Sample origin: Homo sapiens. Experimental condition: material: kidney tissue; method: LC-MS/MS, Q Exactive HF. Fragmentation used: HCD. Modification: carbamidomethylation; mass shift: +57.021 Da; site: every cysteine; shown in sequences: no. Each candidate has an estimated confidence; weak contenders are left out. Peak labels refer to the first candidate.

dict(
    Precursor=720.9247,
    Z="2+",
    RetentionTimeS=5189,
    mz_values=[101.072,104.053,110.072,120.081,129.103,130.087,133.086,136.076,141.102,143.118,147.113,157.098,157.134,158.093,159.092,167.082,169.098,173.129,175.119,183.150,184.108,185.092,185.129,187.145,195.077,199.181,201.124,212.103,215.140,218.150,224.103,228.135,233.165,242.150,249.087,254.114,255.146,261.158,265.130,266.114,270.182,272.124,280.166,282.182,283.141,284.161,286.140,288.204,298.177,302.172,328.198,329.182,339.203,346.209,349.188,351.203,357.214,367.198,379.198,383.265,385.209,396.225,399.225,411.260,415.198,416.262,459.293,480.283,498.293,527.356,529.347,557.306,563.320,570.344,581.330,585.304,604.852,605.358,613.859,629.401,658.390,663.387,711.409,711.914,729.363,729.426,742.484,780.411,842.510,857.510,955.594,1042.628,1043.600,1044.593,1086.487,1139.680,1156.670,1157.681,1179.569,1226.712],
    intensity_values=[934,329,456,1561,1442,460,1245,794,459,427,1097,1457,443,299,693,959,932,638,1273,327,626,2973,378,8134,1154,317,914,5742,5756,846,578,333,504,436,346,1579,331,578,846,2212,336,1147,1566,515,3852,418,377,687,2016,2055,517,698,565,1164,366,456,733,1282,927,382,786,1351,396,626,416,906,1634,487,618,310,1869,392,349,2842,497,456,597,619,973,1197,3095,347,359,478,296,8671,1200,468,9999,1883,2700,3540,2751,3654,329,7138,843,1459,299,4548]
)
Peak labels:
y1	175.119
y2	288.204
y3	416.262
y4	529.347
y5	658.390
y6	729.426
y7	842.510
y8	955.594
y9	1042.628
y10	1139.680
y10 2+	570.344
y11	1226.712
y11 2+	613.859
b2	215.140
b3	302.172
b4	399.225
y1-NH3	158.093
y11-H2O 2+	604.852
b3-H2O	284.161
b6-H2O	581.330
a2	187.145
precursor-H2O 2+	711.914
int(SP-CO)	157.098
int(LA-CO)	157.134
int(SP-H2O)	167.082
int(LS-CO)	173.129
int(SP)	185.092
int(LA)	185.129
int(LS)	201.124
int(LQ)	242.150
int(SPS-H2O)	254.114
int(SPS)	272.124
int(LSP-H2O)	280.166
int(LSP)	298.177
int(LSPS)	385.209
int(PSIL)	411.260
immonium Q	101.072
y11-H2O 2+ M+1	605.358
Match: TLSPSILAELQLR
Confidence in the match: 0.99
Chemical formula: C64H113N17O20
Theoretical neutral mass: 1439.8348 Da
Organism: Homo sapiens
Residues whose order the peaks leave open: T1-L2
Probably co-isolated: NPALWDLGIIQAK (2+), giving y1 147.113, b2 212.103, y2 218.150, b3 283.141, y3 346.209, b4 396.225, y4 459.293, y6 629.401, y7 742.484, y8 857.510, y10 1156.670